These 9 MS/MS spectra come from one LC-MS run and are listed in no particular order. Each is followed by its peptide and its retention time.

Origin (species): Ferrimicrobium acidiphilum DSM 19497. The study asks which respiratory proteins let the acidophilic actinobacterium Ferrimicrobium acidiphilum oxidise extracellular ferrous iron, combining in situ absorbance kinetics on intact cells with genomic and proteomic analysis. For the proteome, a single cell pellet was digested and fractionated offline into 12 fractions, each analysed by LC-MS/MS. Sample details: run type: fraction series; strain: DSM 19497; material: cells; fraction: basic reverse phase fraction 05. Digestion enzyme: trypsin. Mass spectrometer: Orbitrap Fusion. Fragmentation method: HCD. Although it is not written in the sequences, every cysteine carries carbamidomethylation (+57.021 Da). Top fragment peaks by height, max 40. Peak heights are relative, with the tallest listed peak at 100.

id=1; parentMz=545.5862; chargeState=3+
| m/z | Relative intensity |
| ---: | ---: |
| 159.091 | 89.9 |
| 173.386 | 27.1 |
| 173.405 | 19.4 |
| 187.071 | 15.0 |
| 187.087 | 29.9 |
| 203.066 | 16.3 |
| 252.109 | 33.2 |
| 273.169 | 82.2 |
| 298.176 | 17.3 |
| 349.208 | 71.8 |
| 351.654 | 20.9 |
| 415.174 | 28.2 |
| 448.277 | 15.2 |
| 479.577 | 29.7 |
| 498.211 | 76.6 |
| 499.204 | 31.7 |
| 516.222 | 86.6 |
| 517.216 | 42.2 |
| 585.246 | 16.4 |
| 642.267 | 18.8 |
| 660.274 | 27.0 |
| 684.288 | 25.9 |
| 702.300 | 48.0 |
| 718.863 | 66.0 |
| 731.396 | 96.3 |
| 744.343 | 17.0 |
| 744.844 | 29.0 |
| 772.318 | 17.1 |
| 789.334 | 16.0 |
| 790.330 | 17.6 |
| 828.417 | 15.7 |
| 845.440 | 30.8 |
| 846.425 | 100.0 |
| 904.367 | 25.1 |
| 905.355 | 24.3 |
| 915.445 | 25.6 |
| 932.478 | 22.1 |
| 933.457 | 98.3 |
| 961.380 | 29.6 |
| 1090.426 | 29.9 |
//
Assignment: HNYTWSDGQ(+0.98)PVTTK
Confidence: almost certain, 99%
Explained peaks: 846.425 -> y8, 933.457 -> y9, 731.396 -> y7, 159.091 -> Imm-W, 516.222 -> b4, 273.169 -> y5++, 498.211 -> b4-H2O, 349.208 -> y3, 702.300 -> b5, 252.109 -> b2, 1090.426 -> b9, 961.380 -> b8, 415.174 -> b3, 684.288 -> b5-H2O, 915.445 -> y9-H2O, 904.367 -> b7, 351.654 -> b5++, 298.176 -> internal PVT, 772.318 -> b6-NH3, 585.246 -> b10-H2O++, 203.066 -> internal SD, 789.334 -> b6, 828.417 -> y8-H2O, 448.277 -> y4, 187.071 -> internal GQ(+0.98)
tR = 24.4 min

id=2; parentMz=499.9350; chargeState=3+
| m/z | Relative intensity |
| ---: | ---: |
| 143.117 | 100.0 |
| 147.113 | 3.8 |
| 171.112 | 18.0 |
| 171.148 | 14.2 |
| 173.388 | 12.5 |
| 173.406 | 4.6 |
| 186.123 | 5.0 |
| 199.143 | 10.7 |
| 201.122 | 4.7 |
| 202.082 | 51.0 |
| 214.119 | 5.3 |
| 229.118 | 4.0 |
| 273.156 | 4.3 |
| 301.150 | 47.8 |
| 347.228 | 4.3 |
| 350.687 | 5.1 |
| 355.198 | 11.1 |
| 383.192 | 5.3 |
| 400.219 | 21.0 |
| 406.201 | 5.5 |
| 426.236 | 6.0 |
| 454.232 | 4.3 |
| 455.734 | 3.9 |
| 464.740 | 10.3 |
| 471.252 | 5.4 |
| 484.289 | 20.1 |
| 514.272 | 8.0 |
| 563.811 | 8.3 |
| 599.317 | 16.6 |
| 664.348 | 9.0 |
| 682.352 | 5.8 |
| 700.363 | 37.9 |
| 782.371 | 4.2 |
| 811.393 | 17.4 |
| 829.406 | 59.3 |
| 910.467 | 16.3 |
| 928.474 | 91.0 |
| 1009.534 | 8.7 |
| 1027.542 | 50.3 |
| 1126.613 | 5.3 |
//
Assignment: GISNVVVETN(+0.98)HTVK
Confidence: almost certain, 99%
Explained peaks: 143.117 -> a2, 928.474 -> y8, 829.406 -> y7, 202.082 -> internal SN, 1027.542 -> y9, 301.150 -> internal SNV, 700.363 -> y6, 400.219 -> internal SNVV, 484.289 -> y4, 171.112 -> b2, 811.393 -> y7-H2O, 599.317 -> y5, 910.467 -> y8-H2O, 171.148 -> internal VV-CO, 199.143 -> internal VV, 464.740 -> y8++, 664.348 -> y12++, 1009.534 -> y9-H2O, 563.811 -> y10++, 514.272 -> y9++, 682.352 -> y6-H2O, 406.201 -> y7-H2O++, 471.252 -> b5, 214.119 -> internal NV, 1126.613 -> y10, 350.687 -> y6++, 186.123 -> internal NV-CO, 201.122 -> internal IS, 454.232 -> b5-NH3, 347.228 -> y3, 229.118 -> internal VE, 455.734 -> y8-H2O++, 147.113 -> y1
tR = 24.4 min

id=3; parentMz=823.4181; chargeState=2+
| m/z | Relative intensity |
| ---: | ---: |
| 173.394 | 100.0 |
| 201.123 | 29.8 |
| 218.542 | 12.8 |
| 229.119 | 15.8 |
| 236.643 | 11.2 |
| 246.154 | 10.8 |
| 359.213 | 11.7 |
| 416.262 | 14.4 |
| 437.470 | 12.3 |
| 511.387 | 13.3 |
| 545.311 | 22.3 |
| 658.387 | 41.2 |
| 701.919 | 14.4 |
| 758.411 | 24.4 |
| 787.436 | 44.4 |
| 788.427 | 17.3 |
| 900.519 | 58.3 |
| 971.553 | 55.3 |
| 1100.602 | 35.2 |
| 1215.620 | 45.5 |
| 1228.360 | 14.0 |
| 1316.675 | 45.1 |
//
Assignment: DLTTDEALELEGLAR
Confidence: almost certain, 99%
Explained peaks: 900.519 -> y8, 971.553 -> y9, 1215.620 -> y11, 1316.675 -> y12, 787.436 -> y7, 658.387 -> y6, 1100.602 -> y10, 201.123 -> a2, 545.311 -> y5, 229.119 -> b2, 416.262 -> y4, 246.154 -> y2
tR = 40.6 min

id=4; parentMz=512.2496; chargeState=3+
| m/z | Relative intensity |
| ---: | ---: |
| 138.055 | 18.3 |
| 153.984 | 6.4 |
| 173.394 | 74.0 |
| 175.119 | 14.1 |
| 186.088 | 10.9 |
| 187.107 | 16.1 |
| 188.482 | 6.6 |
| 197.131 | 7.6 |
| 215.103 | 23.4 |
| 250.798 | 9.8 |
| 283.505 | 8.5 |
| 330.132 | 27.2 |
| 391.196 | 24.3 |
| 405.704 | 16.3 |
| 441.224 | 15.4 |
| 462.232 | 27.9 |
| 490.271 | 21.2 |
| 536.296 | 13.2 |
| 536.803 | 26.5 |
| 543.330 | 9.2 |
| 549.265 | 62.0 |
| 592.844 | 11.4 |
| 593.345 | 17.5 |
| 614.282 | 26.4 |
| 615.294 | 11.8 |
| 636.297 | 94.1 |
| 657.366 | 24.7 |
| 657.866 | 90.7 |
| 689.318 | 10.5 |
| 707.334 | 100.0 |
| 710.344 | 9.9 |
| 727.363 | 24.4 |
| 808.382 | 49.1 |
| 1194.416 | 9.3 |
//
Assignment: VDDVANLTASSASQ(+0.98)R
Confidence: almost certain, 98%
Explained peaks: 707.334 -> y7, 636.297 -> y6, 549.265 -> y5, 808.382 -> y8, 462.232 -> y4, 330.132 -> b3, 614.282 -> b6, 727.363 -> b7, 391.196 -> y3, 215.103 -> b2, 187.107 -> a2, 175.119 -> y1, 186.088 -> internal AN, 689.318 -> y7-H2O, 710.344 -> b7-NH3
tR = 25.9 min

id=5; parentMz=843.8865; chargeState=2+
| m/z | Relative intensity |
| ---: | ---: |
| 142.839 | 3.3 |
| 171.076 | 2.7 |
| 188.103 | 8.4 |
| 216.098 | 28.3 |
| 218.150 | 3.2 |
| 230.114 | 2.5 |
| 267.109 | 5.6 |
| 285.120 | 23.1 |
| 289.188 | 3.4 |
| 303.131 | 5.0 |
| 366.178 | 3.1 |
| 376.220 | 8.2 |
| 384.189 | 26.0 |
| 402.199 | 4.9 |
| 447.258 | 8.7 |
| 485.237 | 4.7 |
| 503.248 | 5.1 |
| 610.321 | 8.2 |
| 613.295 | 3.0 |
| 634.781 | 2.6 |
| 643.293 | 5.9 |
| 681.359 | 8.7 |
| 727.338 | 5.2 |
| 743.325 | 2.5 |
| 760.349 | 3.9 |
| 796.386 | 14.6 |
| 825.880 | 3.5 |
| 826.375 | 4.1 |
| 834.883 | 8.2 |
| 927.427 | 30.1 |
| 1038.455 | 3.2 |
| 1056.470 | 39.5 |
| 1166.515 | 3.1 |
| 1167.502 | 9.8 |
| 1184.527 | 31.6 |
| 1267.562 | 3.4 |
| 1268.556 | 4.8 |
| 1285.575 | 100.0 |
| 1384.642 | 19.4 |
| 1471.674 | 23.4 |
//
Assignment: NTSVTQEMDAYASAAK
Confidence: almost certain, 99%
Explained peaks: 1285.575 -> y12, 1056.470 -> y10, 1184.527 -> y11, 927.427 -> y9, 216.098 -> b2, 384.189 -> b4-H2O, 1471.674 -> y14, 285.120 -> b3-H2O, 1384.642 -> y13, 796.386 -> y8, 1167.502 -> y11-NH3, 447.258 -> y5, 681.359 -> y7, 188.103 -> a2, 376.220 -> y4, 610.321 -> y6, 834.883 -> parent-H2O++, 643.293 -> y12++, 727.338 -> y14-H2O++, 503.248 -> b5, 303.131 -> b3, 402.199 -> b4, 1268.556 -> y12-NH3, 485.237 -> b5-H2O, 760.349 -> b7, 1267.562 -> y12-H2O, 289.188 -> y3, 218.150 -> y2, 1038.455 -> y10-H2O, 1166.515 -> y11-H2O, 613.295 -> b6-H2O, 634.781 -> y12-NH3++, 230.114 -> internal TQ, 743.325 -> b7-NH3
tR = 30.8 min

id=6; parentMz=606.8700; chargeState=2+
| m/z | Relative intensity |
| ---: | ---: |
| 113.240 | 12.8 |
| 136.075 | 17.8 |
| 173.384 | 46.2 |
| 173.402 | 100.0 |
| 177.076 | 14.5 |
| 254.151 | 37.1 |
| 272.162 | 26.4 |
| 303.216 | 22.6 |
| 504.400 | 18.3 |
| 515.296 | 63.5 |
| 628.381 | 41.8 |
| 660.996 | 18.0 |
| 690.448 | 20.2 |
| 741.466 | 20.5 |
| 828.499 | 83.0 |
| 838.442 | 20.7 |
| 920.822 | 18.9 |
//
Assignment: LSALSLLPDRK
Confidence: almost certain, 99%
Explained peaks: 828.499 -> y7, 515.296 -> y4, 628.381 -> y5, 254.151 -> b3-H2O, 272.162 -> b3, 303.216 -> y2, 741.466 -> y6
tR = 37.4 min

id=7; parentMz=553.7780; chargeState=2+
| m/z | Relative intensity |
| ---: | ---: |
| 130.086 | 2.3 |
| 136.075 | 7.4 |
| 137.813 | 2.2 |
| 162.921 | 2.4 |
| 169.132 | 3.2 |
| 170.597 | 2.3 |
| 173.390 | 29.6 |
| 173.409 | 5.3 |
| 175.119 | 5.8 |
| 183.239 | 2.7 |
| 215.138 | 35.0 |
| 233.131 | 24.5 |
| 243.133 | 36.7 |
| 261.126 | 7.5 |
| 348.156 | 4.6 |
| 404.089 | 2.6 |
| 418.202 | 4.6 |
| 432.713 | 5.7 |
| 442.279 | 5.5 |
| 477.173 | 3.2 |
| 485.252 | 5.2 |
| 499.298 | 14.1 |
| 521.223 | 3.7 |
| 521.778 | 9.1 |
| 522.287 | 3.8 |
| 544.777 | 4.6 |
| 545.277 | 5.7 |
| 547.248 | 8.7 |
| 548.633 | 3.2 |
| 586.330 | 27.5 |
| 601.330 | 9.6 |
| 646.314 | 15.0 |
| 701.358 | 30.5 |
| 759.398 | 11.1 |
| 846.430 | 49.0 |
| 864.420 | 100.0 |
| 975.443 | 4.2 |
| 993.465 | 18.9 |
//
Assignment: LEYDSGGPLR
Confidence: almost certain, 99%
Explained peaks: 864.420 -> y8, 243.133 -> b2, 215.138 -> a2, 701.358 -> y7, 586.330 -> y6, 993.465 -> y9, 499.298 -> y5, 136.075 -> Imm-Y, 175.119 -> y1, 432.713 -> y8++, 545.277 -> parent-H2O++ iso1, 442.279 -> y4, 544.777 -> parent-H2O++, 975.443 -> y9-H2O, 521.223 -> b4
tR = 26.2 min

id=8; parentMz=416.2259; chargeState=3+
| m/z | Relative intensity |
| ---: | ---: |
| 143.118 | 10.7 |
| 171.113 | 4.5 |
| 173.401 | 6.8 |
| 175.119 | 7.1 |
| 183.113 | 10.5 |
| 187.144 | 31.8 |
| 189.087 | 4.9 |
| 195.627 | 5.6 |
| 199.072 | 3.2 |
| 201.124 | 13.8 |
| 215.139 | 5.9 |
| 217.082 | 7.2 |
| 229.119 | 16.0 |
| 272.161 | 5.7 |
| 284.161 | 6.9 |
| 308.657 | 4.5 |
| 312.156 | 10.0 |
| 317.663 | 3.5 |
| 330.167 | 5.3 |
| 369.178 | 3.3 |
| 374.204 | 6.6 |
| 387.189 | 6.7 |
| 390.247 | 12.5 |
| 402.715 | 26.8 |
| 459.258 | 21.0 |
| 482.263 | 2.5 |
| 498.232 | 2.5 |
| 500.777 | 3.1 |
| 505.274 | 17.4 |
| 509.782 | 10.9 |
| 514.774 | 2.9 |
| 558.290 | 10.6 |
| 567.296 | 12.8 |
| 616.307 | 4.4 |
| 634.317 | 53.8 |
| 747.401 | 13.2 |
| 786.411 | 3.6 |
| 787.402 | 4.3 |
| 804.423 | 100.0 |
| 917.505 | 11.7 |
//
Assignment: LDTLGIEDSKR
Confidence: almost certain, 99%
Explained peaks: 804.423 -> y7, 634.317 -> y5, 187.144 -> internal TL-CO, 402.715 -> y7++, 459.258 -> y8++, 505.274 -> y4, 229.119 -> b2, 201.124 -> a2, 747.401 -> y6, 567.296 -> y10++, 390.247 -> y3, 917.505 -> y8, 509.782 -> y9++, 143.118 -> internal LG-CO, 558.290 -> y10-H2O++, 312.156 -> b3-H2O, 217.082 -> internal DT, 175.119 -> y1, 387.189 -> internal DTLG, 374.204 -> y6++, 215.139 -> internal TL, 272.161 -> internal TLG, 195.627 -> y3++, 330.167 -> b3, 189.087 -> internal DT-CO, 171.113 -> internal LG, 308.657 -> y5-H2O++, 616.307 -> y5-H2O, 787.402 -> y7-NH3, 786.411 -> y7-H2O, 317.663 -> y5++, 199.072 -> internal DT-H2O, 500.777 -> y9-H2O++, 482.263 -> b5-H2O
tR = 24.1 min

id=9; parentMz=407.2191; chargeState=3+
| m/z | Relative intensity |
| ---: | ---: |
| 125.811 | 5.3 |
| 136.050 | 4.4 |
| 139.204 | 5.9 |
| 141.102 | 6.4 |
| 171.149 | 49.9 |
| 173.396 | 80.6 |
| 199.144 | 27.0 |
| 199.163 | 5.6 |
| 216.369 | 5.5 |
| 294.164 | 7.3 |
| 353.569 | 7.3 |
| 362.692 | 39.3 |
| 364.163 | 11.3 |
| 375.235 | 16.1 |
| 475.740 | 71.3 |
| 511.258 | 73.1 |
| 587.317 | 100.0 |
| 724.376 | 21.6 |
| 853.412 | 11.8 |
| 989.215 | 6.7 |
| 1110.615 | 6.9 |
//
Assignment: VVAPEHPDLSR
Confidence: almost certain, 99%
Explained peaks: 587.317 -> y5, 511.258 -> y9++, 475.740 -> y8++, 171.149 -> a2, 362.692 -> y6++, 199.144 -> b2, 724.376 -> y6, 375.235 -> y3, 853.412 -> y7, 364.163 -> internal PEH, 294.164 -> y5++
tR = 21.5 min